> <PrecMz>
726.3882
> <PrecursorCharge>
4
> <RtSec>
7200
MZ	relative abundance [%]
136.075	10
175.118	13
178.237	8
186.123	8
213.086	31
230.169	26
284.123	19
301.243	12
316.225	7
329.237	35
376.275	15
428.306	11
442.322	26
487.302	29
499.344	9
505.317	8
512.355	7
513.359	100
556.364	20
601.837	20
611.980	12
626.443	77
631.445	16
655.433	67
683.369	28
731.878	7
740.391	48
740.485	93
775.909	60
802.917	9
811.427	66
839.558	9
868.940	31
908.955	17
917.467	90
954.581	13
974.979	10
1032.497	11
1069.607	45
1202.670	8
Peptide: (+229.16)-VIAINVDDPDAANYNDINDVK(+229.16)R, probability 0.99
Modified residues: a TMT 6/10/11-plex tag on the N-terminus and a TMT 6/10/11-plex tag on K21; Molecular formula: C120[13C]8H206N32[15N]2O42; Calculated mass: 2901.5238 Da; Mass error: -0.0 ppm; Cleavages seen: 17 of 21; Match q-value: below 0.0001; Protein: inorganic diphosphatase (PPA1, A0ABI7YW96); Residues: 156-177; Neutral mass: 2901.524 Da
Fragment assignments: 136.075 (immonium Y) | 175.118 (y1) | 213.086 (internal DP) | 230.169 (cleaved tag) | 284.123 (internal PDA) | 301.243 (a1) | 316.225 (y3^2+) | 329.237 (b1) | 442.322 (b2) | 487.302 (y6^2+) | 513.359 (b3) | 601.837 (y8^2+) | 611.980 (y14^3+) | 626.443 (b4) | 631.445 (y3) | 683.369 (y9^2+) | 731.878 (y10-NH3^2+) | 740.391 (y10^2+) | 740.485 (b5) | 775.909 (y11^2+) | 802.917 (y12-NH3^2+) | 811.427 (y12^2+) | 839.558 (b6) | 868.940 (y13^2+) | 908.955 (y14-NH3^2+) | 917.467 (y14^2+) | 954.581 (b7) | 974.979 (y15^2+) | 1032.497 (y16^2+) | 1069.607 (b8) | 1202.670 (y8)

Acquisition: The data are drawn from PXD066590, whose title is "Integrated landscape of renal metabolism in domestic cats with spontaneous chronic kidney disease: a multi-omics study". Sample from Felis catus. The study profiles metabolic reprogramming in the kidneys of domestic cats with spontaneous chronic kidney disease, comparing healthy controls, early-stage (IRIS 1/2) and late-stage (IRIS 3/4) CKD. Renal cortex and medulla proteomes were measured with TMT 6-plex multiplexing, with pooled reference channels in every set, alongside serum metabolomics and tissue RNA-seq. Conditions of this sample: material: kidney cortex. Cleavage enzyme: trypsin. Source instrument: Orbitrap Fusion Lumos.